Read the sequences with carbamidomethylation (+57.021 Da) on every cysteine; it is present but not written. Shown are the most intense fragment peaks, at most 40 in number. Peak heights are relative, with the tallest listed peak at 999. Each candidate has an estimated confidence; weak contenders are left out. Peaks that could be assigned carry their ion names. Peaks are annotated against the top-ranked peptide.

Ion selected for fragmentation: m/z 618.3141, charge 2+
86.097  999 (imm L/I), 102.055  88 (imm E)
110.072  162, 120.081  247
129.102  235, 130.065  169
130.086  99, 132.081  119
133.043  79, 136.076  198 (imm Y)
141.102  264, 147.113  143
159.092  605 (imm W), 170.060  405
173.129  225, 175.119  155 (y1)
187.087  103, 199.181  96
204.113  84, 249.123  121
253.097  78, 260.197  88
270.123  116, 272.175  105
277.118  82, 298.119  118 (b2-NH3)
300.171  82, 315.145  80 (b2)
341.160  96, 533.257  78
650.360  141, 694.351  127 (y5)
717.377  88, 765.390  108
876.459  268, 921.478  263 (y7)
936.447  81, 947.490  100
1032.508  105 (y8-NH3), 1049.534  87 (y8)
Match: WQNLYNEIR
Probability correct: 99%
PTMs: none
Monoisotopic mass: 1234.6095 Da
Protein: Tyrosine-protein phosphatase non-receptor type (ptpn2a, A0A8C4EF23)
Protein positions: 14-22
Residues whose order the peaks leave open: N3-L4, Y5-I8

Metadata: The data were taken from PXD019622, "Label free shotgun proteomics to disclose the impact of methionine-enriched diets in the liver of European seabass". The sample is from Dicentrarchus labrax. Sample details: material: liver; time: 85 days of feeding. Proteins were cut into peptides with trypsin. Note that the instrument was Q Exactive.